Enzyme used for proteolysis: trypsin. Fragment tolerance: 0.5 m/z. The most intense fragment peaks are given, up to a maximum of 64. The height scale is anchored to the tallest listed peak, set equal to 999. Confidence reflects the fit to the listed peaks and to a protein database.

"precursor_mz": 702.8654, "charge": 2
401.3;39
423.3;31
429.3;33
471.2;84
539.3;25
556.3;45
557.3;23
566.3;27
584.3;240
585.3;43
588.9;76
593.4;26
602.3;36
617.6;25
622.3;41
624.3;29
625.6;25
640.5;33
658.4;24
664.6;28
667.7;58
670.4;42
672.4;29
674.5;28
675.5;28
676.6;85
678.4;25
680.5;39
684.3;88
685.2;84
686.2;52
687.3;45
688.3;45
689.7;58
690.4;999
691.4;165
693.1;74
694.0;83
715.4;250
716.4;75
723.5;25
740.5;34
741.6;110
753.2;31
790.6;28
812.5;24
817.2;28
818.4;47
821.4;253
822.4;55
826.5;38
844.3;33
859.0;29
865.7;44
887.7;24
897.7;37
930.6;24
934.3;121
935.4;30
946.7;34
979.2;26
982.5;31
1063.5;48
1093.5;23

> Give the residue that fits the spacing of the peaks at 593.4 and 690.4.
gap=97.0; residue=proline (P); residue mass=97.1

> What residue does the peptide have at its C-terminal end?
R, that is, arginine.

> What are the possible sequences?
DLLELMPGLM[+15.9949]TR (99%)

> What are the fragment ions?
423.3 = y3 | 471.2 = b4 | 566.3 = b5-H2O | 584.3 = b5 | 585.3 = b5 M+1 | 593.4 = y5 | 672.4 = y6-H2O | 690.4 = y6 | 691.4 = y6 M+1 | 694.0 = precursor-H2O^2+ | 715.4 = b6 | 716.4 = b6 M+1 | 812.5 = b7 | 821.4 = y7 | 822.4 = y7 M+1 | 934.3 = y8 | 935.4 = y8 M+1 | 982.5 = b9 | 1063.5 = y9

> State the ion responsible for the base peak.
The annotation at m/z 690.4 is y6, which stands for the last 6 residues (PGLMTR), charge 1+.

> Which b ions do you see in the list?
b4, b5, b6, b7 and b9.

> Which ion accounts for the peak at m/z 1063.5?
The peak at m/z 1063.5 is assigned to y9, which represents the last 9 residues (ELMPGLMTR), charge 1+.

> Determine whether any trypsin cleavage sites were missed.
There are none.